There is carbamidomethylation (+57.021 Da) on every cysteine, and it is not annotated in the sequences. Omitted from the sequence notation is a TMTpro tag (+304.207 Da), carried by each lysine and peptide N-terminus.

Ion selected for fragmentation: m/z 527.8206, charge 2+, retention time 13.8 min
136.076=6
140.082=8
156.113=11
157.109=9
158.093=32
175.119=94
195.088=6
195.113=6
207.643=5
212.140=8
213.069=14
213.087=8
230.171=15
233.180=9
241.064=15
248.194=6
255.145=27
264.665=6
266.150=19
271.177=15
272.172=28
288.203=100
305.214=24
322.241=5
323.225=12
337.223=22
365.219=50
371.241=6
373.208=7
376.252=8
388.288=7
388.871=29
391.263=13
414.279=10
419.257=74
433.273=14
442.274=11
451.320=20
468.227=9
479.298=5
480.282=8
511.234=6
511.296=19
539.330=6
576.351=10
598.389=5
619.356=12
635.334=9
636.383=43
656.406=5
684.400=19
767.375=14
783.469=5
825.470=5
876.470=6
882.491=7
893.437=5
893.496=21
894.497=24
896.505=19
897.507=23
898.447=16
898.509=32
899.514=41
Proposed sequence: NPPAVPR (99%)
Molecular formula: C41[13C]7H80N12[15N]2O12
Precursor mass error: +1.0 ppm
Explained intensity: 42%
Cleavages seen: 6 of 6
Taxon: Rattus norvegicus
Observed mass: 1053.627 Da
Ion assignments:
175.119 y_1
419.257 b_1
365.219 PPAV internal
636.383 y_6
158.093 y_1-17
272.172 y_2
255.145 y_2-17
305.214 tag ion
266.150 PPA internal
684.400 b_4
391.263 a_1
619.356 y_6-17
442.274 y_4
157.109 y_1-18
371.241 y_3
539.330 y_5
783.469 b_5
656.406 a_4

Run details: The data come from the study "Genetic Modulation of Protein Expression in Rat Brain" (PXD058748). The sample analysed here came from Rattus norvegicus. Experimental condition: material: whole brain. The enzyme used for digestion was trypsin. Instrument: Orbitrap Fusion, HCD.